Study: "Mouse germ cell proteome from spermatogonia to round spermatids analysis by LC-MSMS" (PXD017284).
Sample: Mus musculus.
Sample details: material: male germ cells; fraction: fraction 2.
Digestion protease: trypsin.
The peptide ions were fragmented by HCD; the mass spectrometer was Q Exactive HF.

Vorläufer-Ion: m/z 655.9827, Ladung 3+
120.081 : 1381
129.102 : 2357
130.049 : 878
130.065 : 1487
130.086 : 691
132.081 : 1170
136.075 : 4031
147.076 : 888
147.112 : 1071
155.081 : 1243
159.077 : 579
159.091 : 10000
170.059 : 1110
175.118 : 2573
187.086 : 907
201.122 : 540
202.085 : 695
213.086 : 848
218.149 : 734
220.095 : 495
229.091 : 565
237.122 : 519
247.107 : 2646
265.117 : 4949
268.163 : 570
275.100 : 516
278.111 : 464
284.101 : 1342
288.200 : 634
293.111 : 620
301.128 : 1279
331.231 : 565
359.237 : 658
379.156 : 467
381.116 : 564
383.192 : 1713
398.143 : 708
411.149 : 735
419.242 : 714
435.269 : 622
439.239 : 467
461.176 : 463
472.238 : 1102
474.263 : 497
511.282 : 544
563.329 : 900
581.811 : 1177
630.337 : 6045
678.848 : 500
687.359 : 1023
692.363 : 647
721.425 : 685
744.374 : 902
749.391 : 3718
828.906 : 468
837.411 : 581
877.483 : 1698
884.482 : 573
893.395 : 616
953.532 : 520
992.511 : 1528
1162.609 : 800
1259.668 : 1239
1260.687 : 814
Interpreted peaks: immonium F at 120.081 | immonium Y at 136.075 | PG internal at 155.081 | immonium W at 159.091 | y1 at 175.118 | NN internal at 229.091 | a2 at 265.117 | PGL internal at 268.163 | b2-18 at 275.100 | y2 at 288.200 | b2 at 293.111 | WN internal at 301.128 | PGLD internal at 383.192 | y3 at 435.269 | b3-18 at 461.176 | PGLDK internal at 511.282 | y4 at 563.329 | y10^2 at 581.811 | y11^2 at 630.337 | y12-17^2 at 678.848 | y12^2 at 687.359 | y5 at 692.363 | y13^2 at 744.374 | y6 at 749.391 | y14-17^2 at 828.906 | y14^2 at 837.411 | y7 at 877.483 | y8 at 992.511 | y10 at 1162.609 | y11 at 1259.668
Top hit: EYWNNPGLDKGEQFLR
P(correct): 99%
PTMs: none | Mass error: -6.0 ppm | Share of listed intensity explained: 65% | Bonds covered: 13 of 15 | Residues the ladder does not order: E1-Y2, G7-L8